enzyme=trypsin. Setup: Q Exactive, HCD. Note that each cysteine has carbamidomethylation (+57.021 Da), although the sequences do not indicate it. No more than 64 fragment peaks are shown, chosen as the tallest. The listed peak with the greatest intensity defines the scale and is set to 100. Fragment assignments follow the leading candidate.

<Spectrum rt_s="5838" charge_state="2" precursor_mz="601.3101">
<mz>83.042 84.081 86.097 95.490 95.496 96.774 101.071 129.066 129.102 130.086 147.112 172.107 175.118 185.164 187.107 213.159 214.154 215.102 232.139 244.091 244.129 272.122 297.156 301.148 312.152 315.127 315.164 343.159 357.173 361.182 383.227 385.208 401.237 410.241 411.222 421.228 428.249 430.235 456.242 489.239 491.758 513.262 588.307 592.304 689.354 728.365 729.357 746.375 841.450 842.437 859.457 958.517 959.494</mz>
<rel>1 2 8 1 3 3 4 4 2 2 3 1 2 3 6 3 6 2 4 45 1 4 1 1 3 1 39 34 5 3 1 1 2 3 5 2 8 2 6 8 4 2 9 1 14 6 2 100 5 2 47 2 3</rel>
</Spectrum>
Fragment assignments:
y1 +R: 175.12
y2 +G: 232.14
y3 +E: 361.18
y4 +Q: 489.24
y5 +V: 588.31
y6 +T: 689.35
y7 +G: 746.38
y8 +I: 859.46
y8++: 430.24
y9 +V: 958.52
b2 +AG: 129.07
b3 +D: 244.09
b4 +V: 343.16
b5 +I: 456.24
b6 +G: 513.26
y7-H2O: 728.37
y8-NH3: 842.44
y8-H2O++: 421.23
a2: 101.07
a4: 315.16
a5: 428.25
prec-H2O++: 592.30
int VI-CO: 185.16
int DV-CO: 187.11
int VI: 213.16
int DV: 215.10
int GDV: 272.12
int QEG: 315.13
int VQE: 357.17
int GDVI: 385.21
Imm-L/I: 86.10
Candidate sequences: {"AGDVIGTVQEGR": "99%"}
Molecular formula: C49H84N16O19; Calculated monoisotopic mass: 1200.6099 Da; Explained intensity: 87%; Backbone bonds with an ion: 10 of 11; Cleavage: one end was not made by the enzyme